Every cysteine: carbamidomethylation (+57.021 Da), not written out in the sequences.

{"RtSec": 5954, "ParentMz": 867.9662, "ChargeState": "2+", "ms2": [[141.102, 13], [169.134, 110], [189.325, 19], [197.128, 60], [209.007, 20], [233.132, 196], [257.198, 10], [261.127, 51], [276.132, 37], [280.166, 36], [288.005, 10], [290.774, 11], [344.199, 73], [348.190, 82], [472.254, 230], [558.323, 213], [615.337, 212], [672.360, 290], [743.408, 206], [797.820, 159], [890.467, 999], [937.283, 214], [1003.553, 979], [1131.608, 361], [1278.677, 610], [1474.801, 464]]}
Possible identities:
- M(ox)LPVFQIFAGGPLGSGK [99%]
Formula: C81H127N19O21S | Error: +0.2 ppm | Cleavages seen: 10 of 16 | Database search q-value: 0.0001 | From protein: Uncharacterized protein (CHLRE_05g233305v5, A0A2K3DRU1) | Measured neutral mass: 1733.918 Da | Order not fixed by the main ion series: M1-L2, P3-V4, P12-L13, G14-K17
Peak labels:
mz,ion
890.467,y10
1003.553,y11
1278.677,y13
1474.801,y15
1131.608,y12
672.360,y8
472.254,internal-PVFQ
558.323,y6
615.337,y7
743.408,y9
233.132,a2
348.190,y4
197.128,b2-CH4SO
261.127,b2
276.132,internal-FQ

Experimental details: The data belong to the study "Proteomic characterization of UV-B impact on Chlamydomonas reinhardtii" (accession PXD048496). The biological material was derived from Chlamydomonas reinhardtii. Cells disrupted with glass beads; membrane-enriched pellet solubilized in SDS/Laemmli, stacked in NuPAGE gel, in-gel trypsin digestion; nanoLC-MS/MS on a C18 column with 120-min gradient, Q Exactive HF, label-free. Conditions of this sample: material: cells, membrane-enriched pellet; treatment: UV-B; time: 16 h; medium: High Salt Medium. The proteins had been digested by trypsin. Mass spectrometer: Q Exactive HF.